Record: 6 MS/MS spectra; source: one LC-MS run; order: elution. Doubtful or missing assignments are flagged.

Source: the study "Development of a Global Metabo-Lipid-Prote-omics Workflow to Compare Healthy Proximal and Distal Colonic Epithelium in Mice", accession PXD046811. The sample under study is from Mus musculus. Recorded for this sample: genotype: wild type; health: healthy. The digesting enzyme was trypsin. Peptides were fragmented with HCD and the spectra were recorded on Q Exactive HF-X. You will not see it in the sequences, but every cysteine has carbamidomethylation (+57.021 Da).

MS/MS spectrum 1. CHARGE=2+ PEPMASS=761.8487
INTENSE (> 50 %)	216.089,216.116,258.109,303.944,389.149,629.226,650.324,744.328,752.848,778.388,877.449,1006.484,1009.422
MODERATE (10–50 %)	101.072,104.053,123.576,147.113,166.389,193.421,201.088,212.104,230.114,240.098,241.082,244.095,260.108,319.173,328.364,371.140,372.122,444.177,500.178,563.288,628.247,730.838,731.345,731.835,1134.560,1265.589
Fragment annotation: 319.173 y3 +SGR | 563.288 y5 +SR(cit) | 650.324 y6 +S | 778.388 y7 +Q | 877.449 y8 +V | 1006.484 y9 +E | 1134.560 y10 +Q | 1265.589 y11 +M | 258.109 b2 +QE | 389.149 b3 +M | 240.098 b2-H2O | 241.082 b2-NH3 | 371.140 b3-H2O | 372.122 b3-NH3 | 500.178 b4-NH3 | 628.247 b5-H2O | 629.226 b5-NH3 | 101.072 a1 | 230.114 a2 | 752.848 precursor-H2O(2+) | 260.108 internal MQ | 104.053 imm(M)
Peptide: QEMQEVQSSR(cit)SGR, 90%
Cleavages seen: 8 of 12

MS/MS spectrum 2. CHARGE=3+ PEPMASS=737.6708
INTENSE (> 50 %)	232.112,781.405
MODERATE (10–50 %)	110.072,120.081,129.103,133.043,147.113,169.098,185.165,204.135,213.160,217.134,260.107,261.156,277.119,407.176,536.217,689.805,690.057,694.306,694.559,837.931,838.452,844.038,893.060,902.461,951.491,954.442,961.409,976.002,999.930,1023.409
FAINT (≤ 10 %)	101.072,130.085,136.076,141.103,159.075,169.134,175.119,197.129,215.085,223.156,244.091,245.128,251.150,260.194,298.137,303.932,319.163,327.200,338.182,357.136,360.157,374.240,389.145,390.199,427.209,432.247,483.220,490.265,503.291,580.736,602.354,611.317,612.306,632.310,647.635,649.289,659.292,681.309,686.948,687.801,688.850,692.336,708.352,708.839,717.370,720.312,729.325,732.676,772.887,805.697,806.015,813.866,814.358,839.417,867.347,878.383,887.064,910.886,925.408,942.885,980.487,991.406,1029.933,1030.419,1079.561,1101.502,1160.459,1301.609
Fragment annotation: 147.113 y1 +K | 204.135 y2 +G | 319.163 y3 +N(deam) | 432.247 y4 +L | 612.306 y10(2+) | 813.866 y13(2+) +CDQ | 878.383 y14(2+) +E | 999.930 y16(2+) +NE | 213.160 b2 +VL | 327.200 b3 +N | 129.103 y1-H2O | 130.085 y1-NH3 | 185.165 a2 | 101.072 imm(Q) | 133.043 imm(C(cam)) | 136.076 imm(Y)
Peptide: VLNEECDQNWYKAELN(deam)GK, 90%
Cleavages seen: 9 of 17

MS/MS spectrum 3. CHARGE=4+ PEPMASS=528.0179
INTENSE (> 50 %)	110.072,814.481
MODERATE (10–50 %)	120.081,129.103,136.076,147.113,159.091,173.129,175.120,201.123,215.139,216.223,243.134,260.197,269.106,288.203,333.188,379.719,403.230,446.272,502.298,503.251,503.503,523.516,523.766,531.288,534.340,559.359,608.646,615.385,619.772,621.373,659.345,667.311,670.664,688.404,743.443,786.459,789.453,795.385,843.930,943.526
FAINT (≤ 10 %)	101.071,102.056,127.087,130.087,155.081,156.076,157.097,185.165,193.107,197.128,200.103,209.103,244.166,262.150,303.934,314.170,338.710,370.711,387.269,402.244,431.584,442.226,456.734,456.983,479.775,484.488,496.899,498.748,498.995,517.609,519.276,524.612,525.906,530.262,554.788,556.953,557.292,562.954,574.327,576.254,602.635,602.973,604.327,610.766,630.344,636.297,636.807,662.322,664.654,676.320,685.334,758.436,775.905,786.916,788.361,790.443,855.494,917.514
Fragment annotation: 175.120 y1 +R | 288.203 y2 +L | 387.269 y3 +V | 534.340 y4 +F | 621.373 y5 +S | 758.436 y6 +H | 379.719 y6(2+) | 479.775 y8(2+) +SL | 524.612 y14(3+) | 843.930 y15(2+) +N(deam) | 562.954 y15(3+) | 608.646 y16(3+) +H | 456.734 y16(4+) | 670.664 y18(3+) +GE | 503.251 y18(4+) | 157.097 b2 +VG | 576.254 b11(2+) | 619.772 b12(2+) +S | 676.320 b13(2+) +L | 496.899 b14(3+) +H | 788.361 b15(2+) +S | 525.906 b15(3+) | 370.711 y6-H2O(2+) | 610.766 b12-H2O(2+) | 667.311 b13-H2O(2+) | 129.103 a2 | 523.516 precursor-H2O(4+) | 523.766 precursor-NH3(4+) | 102.056 imm(E) | 110.072 imm(H) | 120.081 imm(F) | 456.983 y16(4+) M+1 | 503.503 y18(4+) M+1
Peptide: VGEHN(deam)GGRDLDSLHSFVLR, 90%
Cleavages seen: 13 of 18

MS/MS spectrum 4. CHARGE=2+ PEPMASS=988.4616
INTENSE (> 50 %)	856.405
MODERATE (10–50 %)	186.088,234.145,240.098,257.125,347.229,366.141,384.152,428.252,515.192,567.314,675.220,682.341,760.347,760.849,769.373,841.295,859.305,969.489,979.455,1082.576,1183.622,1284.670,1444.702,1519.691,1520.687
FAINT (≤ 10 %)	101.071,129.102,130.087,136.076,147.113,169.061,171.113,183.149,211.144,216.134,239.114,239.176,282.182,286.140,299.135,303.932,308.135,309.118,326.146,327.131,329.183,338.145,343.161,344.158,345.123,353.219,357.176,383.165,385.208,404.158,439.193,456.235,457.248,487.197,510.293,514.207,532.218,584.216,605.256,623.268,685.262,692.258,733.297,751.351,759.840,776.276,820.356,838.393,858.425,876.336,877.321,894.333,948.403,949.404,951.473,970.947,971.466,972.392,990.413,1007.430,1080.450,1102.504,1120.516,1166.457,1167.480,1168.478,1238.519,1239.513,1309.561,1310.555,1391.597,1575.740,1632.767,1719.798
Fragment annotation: 147.113 y1 +K | 234.145 y2 +S | 347.229 y3 +L | 510.293 y4 +Y | 567.314 y5 +G | 682.341 y6 +N(deam) | 769.373 y7 +S | 856.405 y8 +S | 969.489 y9 +I | 1082.576 y10 +L | 1183.622 y11 +T | 1284.670 y12 +T | 1444.702 y13 +C | 1575.740 y14 +M | 1632.767 y15 +G | 1719.798 y16 +S | 186.088 b2 +QG | 257.125 b3 +A | 344.158 b4 +S | 532.218 b6 +GM | 1007.430 b10 | 1120.516 b11 +I | 129.102 y1-H2O | 130.087 y1-NH3 | 216.134 y2-H2O | 838.393 y8-H2O | 951.473 y9-H2O | 169.061 b2-NH3 | 239.114 b3-H2O | 240.098 b3-NH3 | 326.146 b4-H2O | 327.131 b4-NH3 | 383.165 b5-H2O | 384.152 b5-NH3 | 514.207 b6-H2O | 515.192 b6-NH3 | 675.220 b7-NH3 | 776.276 b8-NH3 | 876.336 b9-H2O | 877.321 b9-NH3 | 1102.504 b11-H2O | 1391.597 b14-H2O | 101.071 a1 | 979.455 precursor-H2O(2+) | 136.076 imm(Y)
Peptide: QGASGMCTTLISSN(deam)GYLSK, 99%
Cleavages seen: 17 of 18

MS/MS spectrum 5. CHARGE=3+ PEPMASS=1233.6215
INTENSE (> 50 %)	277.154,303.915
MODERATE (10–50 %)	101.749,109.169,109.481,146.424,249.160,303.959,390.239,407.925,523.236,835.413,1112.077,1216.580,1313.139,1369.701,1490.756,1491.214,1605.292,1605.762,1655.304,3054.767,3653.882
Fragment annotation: 523.236 y4 | 835.413 y7 +QAL | 1112.077 y19(2+) | 1313.139 y22(2+) +SEW | 1369.701 y23(2+) +I | 1490.756 y25(2+) +NQ | 1605.762 y27(2+) +N(deam)D | 1655.304 y28(2+) +V | 277.154 b2 +YL | 390.239 b3 +I | 249.160 a2
Peptide: YLIVN(deam)DNQISEWSFINELDKLQSLQALSCTR, 45%; else YLIVNDN(deam)QISEWSFINELDKLQSLQALSCTR, 25%; else YLIVNDNQISEWSFINELDKLQSLQALSCTR picked at isotope +1, 10%

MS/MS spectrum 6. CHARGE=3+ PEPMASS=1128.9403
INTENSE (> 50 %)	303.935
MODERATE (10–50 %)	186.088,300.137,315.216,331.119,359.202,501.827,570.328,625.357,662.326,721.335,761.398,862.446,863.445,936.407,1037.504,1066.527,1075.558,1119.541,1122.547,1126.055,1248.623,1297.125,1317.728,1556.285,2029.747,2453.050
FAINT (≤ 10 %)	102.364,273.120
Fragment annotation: 359.202 y3 +SPR | 662.326 y6 +M(ox)VG | 761.398 y7 +V | 862.446 y8 +T | 721.335 b13(2+) | 863.445 y8 M+1
Peptide: VNLIGEHTDYNQGLVLPMALELVTVM(ox)VGSPR picked at isotope +3, 45%; else VNLIGEHTDYNQGLVLPMALELVTVMVGSP(ox)R picked at isotope +3, 15%
The doubt is over which residue is modified.